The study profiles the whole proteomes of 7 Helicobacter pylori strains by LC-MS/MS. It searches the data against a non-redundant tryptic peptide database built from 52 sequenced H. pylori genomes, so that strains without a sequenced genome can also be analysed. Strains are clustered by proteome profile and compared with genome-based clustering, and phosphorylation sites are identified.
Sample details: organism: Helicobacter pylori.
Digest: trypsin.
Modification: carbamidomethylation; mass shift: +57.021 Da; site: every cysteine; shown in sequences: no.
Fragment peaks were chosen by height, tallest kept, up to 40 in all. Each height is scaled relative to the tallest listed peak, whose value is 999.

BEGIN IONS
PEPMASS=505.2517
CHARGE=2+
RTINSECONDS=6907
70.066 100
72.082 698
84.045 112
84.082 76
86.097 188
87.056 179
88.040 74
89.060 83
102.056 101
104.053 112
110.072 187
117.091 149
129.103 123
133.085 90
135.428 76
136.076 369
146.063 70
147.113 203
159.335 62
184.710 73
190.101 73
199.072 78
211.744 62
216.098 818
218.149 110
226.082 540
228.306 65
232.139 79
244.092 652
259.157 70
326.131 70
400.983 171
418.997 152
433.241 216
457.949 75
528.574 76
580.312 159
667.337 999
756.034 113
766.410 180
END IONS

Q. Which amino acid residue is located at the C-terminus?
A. Lysine [K].

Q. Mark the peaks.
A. y1 +K at 147.113, y2 +A at 218.149, y4 +SQ at 433.241, y5 +F at 580.312, y6 +S at 667.337, y7 +V at 766.410, b2 +NE at 244.092, y1-H2O at 129.103, b2-H2O at 226.082, b3-NH3 at 326.131, a1 at 87.056, a2 at 216.098, V immonium at 72.082, E-H2O immonium at 84.045, K-NH3 immonium at 84.082, E immonium at 102.056

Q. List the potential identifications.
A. NEVSFSQAK
Posterior probability: 99%

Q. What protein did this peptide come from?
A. SurA protein (EC547_06535, A0AB37UYM9, Helicobacter pylori), residues 387 to 395 (not unique: other genes encoding it, 37).

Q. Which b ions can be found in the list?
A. b2.

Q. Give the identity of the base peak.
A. That's y6 at m/z 667.337, in other words the last 6 residues (SFSQAK), charge 1+.

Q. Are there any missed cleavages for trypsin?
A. Missed sites: 0.